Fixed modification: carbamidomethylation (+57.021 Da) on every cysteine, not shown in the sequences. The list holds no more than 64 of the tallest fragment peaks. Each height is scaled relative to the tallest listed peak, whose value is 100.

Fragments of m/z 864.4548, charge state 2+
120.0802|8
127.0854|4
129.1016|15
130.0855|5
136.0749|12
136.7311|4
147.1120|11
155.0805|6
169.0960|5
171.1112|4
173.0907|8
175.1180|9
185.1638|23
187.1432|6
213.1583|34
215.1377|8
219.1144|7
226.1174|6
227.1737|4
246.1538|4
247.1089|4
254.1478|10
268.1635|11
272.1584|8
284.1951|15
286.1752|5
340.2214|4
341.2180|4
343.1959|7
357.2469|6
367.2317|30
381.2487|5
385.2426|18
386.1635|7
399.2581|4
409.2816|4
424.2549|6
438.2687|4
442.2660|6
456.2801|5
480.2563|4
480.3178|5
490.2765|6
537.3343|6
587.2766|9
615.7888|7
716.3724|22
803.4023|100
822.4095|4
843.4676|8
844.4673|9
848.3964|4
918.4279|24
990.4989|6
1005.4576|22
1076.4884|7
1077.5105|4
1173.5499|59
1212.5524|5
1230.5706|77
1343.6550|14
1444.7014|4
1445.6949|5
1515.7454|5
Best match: IVATLGPASN(deam)SPEMLAR, secure, 99%
Modifications: deamidation on N10
Calculated mass: 1726.8924 Da
Cleavages seen: 13 of 16
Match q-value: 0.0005
Peak identities:
175.1180 → y1
246.1538 → y2
490.2765 → y4
716.3724 → y6
803.4023 → y7
918.4279 → y8
1005.4576 → y9
1076.4884 → y10
1173.5499 → y11
587.2766 → y11(2+)
1230.5706 → y12
615.7888 → y12(2+)
1343.6550 → y13
1444.7014 → y14
1515.7454 → y15
213.1583 → b2
284.1951 → b3
385.2426 → b4
1212.5524 → y12-18
367.2317 → b4-18
480.3178 → b5-18
537.3343 → b6-18
185.1638 → a2
357.2469 → a4
127.0854 → int. GP-28
155.0805 → int. GP
169.0960 → int. PA
171.1112 → int. VA
173.0907 → int. AT
187.1432 → int. TL-28
215.1377 → int. TL
226.1174 → int. GPA
254.1478 → int. VAT-18
268.1635 → int. LGP
272.1584 → int. VAT
286.1752 → int. ATL
343.1959 → int. ATLG
1445.6949 → y14+i

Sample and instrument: Digestion protease: trypsin. For these measurements the instrument was Q Exactive Plus and fragmentation was done by HCD.